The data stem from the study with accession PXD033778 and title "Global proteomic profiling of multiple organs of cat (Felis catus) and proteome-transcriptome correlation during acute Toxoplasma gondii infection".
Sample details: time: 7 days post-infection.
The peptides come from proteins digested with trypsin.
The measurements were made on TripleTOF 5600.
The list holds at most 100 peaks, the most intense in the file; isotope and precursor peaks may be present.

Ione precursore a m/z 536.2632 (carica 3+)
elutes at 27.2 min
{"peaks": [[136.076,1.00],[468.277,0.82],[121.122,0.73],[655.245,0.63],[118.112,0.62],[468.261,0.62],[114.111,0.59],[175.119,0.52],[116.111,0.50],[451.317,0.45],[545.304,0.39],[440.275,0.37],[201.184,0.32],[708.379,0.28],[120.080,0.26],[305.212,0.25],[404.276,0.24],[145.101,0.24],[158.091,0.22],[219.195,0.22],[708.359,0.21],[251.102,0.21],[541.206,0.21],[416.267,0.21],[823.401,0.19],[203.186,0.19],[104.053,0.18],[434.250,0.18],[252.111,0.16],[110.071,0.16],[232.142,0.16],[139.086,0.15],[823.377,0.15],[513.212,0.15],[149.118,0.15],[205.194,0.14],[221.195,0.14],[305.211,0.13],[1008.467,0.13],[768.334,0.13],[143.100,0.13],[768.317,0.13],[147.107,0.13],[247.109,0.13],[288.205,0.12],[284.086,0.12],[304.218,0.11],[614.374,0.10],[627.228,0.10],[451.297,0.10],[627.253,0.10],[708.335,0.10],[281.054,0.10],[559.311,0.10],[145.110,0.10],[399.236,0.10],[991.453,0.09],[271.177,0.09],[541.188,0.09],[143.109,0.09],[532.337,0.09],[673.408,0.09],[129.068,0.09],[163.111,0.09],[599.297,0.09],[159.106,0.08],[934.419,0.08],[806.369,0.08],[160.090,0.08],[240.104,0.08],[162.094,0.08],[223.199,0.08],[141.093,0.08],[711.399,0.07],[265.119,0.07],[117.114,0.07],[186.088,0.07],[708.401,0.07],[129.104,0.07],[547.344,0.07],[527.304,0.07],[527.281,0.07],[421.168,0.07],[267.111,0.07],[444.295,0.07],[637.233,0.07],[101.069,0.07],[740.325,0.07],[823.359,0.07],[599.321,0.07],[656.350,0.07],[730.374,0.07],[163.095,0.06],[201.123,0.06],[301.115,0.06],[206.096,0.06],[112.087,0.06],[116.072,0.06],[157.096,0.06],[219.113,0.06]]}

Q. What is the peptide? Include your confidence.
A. [iTRAQ8plex]-YMGQDYEQLR
Confidence: secure, 99%
Other candidates: none in contention

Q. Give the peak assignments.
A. y_1 (175.119), y_2 (288.205), y_3 (416.267), y_4 (545.304), y_5 (708.359), y_6 (823.401), y_8 (1008.467), b_1 (468.277), b_2 (599.321), b_3 (656.350), y_1-NH3 (158.091), y_2-NH3 (271.177), y_3-NH3 (399.236), y_4-H2O (527.304), y_6-NH3 (806.369), y_7-NH3 (934.419), y_8-NH3 (991.453), a_1 (440.275), int(GQD) (301.115), immonium M (104.053), immonium R-NH3 (112.087), immonium Y (136.076), tag ion (305.212), tag reporter (114.111), tag reporter (116.111), tag reporter (117.114), tag reporter (118.112), tag reporter (121.122)

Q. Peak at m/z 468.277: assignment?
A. That's b_1 at m/z 468.277, in other words the first residue (Y), charge 1+.

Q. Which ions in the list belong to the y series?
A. y1, y2, y3, y4, y5, y6 and y8.